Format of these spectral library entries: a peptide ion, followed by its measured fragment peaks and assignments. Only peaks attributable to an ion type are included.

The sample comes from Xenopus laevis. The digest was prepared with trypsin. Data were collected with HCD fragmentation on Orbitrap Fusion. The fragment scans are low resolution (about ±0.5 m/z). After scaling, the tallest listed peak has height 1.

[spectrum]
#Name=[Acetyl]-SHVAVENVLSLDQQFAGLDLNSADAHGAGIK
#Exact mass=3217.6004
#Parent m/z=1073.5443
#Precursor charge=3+
m/e;RA;Ion
129.1;0.251;y1-H2O
249.1;0.278;b2-H2O
267.0;0.891;b2
366.1;0.737;b3
437.1;0.731;b4
445.3;0.265;y5
536.2;0.396;b5
653.3;0.320;y7
665.3;0.301;b6
719.5;0.261;y15++
755.7;0.224;y16++
779.3;0.483;b7
780.4;0.297;b7 M+1
781.9;0.225;b14++
839.4;0.230;y9
855.6;0.232;b15++
878.4;1.000;b8
879.4;0.450;b8 M+1
926.5;0.294;y10
991.4;0.562;b9
1040.5;0.403;y11
1060.4;0.448;b10-H2O
1153.6;0.345;y12
1162.8;0.229;y23-NH3++
1173.6;0.260;b11-H2O
1268.5;0.465;y13
1269.7;0.400;y13 M+1
1306.7;0.308;b12
1438.7;0.698;y15
1439.8;0.495;y15 M+1
1509.7;0.249;y16
Est. probability: 0.99

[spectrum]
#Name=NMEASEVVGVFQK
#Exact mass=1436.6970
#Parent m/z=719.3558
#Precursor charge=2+
m/e;RA;Ion
129.1;0.803;y1-H2O
147.1;0.555;y1
218.1;1.000;a2
246.1;0.785;b2
357.3;0.259;b3-H2O
375.1;0.602;b3
422.2;0.607;y3
578.2;0.738;y5
579.4;0.307;y5 M+1
677.4;0.456;y6
776.4;0.500;y7
992.5;0.295;y9
1063.6;0.458;y10
1192.6;0.627;y11
1193.5;0.592;y11 M+1
Est. probability: 0.99

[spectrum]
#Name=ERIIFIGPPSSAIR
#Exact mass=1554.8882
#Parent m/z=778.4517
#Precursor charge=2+
m/e;RA;Ion
175.0;0.407;y1
269.1;0.247;b2-NH3
286.2;0.146;b2
382.2;0.145;b3-NH3
512.3;0.129;b4
630.5;0.133;y6
769.7;1.000;p-H2O++
784.4;0.299;y8
829.4;0.136;b7
897.5;0.215;y9
1044.5;0.185;y10
1270.7;0.175;y12
1271.7;0.161;y12 M+1
Est. probability: 0.99

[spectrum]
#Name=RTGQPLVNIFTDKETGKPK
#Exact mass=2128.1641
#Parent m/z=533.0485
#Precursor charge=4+
m/e;RA;Ion
129.1;0.516;a1 or y1-H2O
147.2;0.283;y1
226.3;0.172;y2-H2O
244.1;0.400;y2
270.5;0.169;b5++
315.2;0.107;b3
327.1;0.088;b6++
415.2;0.182;a4
443.2;1.000;b4
444.3;0.323;b4 M+1
575.8;0.318;y10++
636.5;0.269;b6-NH3
653.3;0.278;b6
689.5;0.329;y12++
730.0;0.108;y13-H2O++
795.5;0.097;y14++
1150.6;0.138;y10
1151.7;0.092;y10 M+1
Est. probability: 0.99